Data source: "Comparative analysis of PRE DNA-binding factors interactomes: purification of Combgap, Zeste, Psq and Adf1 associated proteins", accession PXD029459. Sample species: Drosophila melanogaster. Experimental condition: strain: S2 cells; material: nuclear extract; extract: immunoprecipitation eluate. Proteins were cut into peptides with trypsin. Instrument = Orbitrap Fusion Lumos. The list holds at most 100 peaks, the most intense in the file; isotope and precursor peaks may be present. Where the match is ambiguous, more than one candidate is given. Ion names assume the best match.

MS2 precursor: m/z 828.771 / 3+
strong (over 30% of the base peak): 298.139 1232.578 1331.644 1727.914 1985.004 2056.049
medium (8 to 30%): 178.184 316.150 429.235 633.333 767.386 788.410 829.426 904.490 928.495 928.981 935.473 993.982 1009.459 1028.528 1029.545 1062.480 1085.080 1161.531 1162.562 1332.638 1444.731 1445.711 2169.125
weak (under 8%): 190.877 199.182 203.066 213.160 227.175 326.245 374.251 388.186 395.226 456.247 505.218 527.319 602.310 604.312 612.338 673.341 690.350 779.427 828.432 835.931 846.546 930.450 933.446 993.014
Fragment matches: int(LI-CO) 199.18, b2 203.07, int(IV) 213.16, int(LI) 227.18, b3-H2O 298.14, b3 316.15, int(LIV) 326.25, y3 374.25, b4 429.24, y6 633.33, y15^2 779.43, y18^2 928.50, y9 933.45, y19^2 993.01, y20^2 1028.53, y10 1062.48, y21^2 1085.08, y11 1161.53, y12 1232.58, y13 1331.64, y13 iso1 1332.64, y14 1444.73, y17 1727.91, y19 1985.00, y20 2056.05, y21 2169.13
Shortlist:
* DSLIAEQGLLIVAVENADGSDAKR - confident, 99%
Modified residues: none | Chemical formula: C105H178N30O39 | Calculated monoisotopic mass: 2483.2867 Da | Cleavages seen: 15 of 23 | Neutral mass: 2483.291 Da | Order taken from the database: D1-S2, G8-L9, N16-D18, G19-D21, A22-R24